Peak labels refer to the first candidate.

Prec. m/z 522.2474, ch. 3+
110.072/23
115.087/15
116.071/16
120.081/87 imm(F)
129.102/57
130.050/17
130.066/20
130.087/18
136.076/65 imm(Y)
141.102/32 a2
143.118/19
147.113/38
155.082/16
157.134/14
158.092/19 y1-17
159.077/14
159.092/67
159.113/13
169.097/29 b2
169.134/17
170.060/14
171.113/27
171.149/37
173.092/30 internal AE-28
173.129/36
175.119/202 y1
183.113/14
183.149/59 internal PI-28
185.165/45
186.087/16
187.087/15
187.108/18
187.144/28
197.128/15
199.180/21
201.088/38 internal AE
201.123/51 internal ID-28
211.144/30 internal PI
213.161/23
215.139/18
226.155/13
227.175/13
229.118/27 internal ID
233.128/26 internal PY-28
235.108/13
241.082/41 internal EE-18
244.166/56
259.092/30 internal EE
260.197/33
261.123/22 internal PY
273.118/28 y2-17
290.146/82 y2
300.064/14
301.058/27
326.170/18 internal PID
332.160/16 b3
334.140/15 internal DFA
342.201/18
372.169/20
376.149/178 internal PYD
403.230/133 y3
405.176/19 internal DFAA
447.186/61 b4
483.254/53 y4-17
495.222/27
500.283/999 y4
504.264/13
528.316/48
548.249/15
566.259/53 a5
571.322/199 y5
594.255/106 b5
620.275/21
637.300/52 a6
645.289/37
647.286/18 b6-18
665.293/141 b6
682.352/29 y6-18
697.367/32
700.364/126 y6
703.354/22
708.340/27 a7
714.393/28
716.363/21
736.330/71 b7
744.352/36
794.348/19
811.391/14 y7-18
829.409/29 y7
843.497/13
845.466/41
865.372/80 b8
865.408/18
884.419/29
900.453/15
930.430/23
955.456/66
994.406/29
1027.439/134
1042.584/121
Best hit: APYDFAAEEAPIDR 0.99
PTMs: none
Calculated mass: 1563.7205 Da
Precursor mass error: -0.1 ppm
Share of listed intensity explained: 66%
Bonds covered: 12 of 13
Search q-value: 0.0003
Source protein: Uncharacterized protein (SMACR_05693, A0A8S8ZV98)
Location: 29-42
Species: Sordaria macrospora
Neutral mass: 1563.720 Da

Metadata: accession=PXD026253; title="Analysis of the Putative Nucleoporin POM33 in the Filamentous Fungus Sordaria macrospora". The biological source of the sample is Sordaria macrospora. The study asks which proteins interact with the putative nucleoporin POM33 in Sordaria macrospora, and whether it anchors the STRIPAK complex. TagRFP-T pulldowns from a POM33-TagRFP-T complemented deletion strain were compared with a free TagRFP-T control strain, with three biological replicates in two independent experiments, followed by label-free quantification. Experimental condition: material: mycelium; medium: biomalt maize medium (BMM), liquid; time: 3 days growth; extract: anti-TagRFP-T pulldown, in-gel tryptic digest. For digestion, trypsin was used. For these measurements the instrument was Q Exactive HF. Fragments with a clear isotope pattern were recalculated as singly charged ions.